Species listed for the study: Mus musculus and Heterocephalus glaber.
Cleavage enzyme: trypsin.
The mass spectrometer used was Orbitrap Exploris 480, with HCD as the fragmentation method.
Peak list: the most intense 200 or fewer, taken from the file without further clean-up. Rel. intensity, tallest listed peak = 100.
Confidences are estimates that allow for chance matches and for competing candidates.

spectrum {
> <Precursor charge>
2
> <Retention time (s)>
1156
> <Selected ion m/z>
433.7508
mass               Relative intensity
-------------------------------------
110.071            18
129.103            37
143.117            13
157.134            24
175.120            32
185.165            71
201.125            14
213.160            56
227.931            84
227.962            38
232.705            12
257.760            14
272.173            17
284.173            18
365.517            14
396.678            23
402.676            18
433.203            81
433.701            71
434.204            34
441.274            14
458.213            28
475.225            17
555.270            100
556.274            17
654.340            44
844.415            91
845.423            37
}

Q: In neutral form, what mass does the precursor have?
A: In daltons, 865.487, from (m/z − 1.00728) × 2.

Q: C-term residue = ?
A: That is lysine (K).

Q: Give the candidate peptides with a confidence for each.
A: LVVPC[Propionamide]HK, 0.90

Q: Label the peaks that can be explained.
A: 110.071 imm. H, 129.103 y1-18, 185.165 a2, 213.160 b2, 284.173 y2, 458.213 y3, 555.270 y4, 556.274 y4 M+1, 654.340 y5